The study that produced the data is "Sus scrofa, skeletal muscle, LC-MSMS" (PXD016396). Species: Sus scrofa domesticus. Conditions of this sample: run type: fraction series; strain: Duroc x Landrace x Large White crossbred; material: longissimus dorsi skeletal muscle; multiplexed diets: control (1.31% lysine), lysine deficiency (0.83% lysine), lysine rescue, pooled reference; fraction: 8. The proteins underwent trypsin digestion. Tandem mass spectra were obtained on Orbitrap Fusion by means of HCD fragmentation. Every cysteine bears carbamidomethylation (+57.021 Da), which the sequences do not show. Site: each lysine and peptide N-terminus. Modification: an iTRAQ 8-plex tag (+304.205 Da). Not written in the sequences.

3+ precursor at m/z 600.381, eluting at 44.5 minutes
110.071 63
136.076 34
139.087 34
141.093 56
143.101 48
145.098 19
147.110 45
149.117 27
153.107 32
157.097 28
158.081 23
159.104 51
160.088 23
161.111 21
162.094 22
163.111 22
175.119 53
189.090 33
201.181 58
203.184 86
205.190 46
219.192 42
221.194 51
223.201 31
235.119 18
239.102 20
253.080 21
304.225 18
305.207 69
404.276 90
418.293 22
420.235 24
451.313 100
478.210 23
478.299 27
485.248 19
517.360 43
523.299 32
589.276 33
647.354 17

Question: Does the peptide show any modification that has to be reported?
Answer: Negative.

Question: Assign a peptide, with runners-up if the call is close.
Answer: VLVLDKPGPPR
Assignment confidence: 0.99

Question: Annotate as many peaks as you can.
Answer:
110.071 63 ?
136.076 34 ?
139.087 34 ?
141.093 56 ?
143.101 48 ?
145.098 19 ?
147.110 45 ?
149.117 27 ?
153.107 32 ?
157.097 28 ?
158.081 23 ?
159.104 51 ?
160.088 23 ?
161.111 21 ?
162.094 22 ?
163.111 22 ?
175.119 53 y(1)
189.090 33 ?
201.181 58 ?
203.184 86 ?
205.190 46 ?
219.192 42 ?
221.194 51 ?
223.201 31 ?
235.119 18 ?
239.102 20 ?
253.080 21 ?
304.225 18 ?
305.207 69 ?
404.276 90 b(1)
418.293 22 ?
420.235 24 ?
451.313 100 ?
478.210 23 ?
478.299 27 y(6)++
485.248 19 ?
517.360 43 b(2)
523.299 32 y(5)
589.276 33 ?
647.354 17 ?

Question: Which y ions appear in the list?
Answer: y1, y5 and y6.

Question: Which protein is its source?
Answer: Titin (A0A480SN35), residues 12079 to 12089 (shared; other genes: 19).

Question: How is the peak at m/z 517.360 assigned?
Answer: The ion observed at m/z 517.360 is b(2). It represents the first 2 residues (VL), charge 1+.

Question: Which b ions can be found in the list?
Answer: b1 and b2.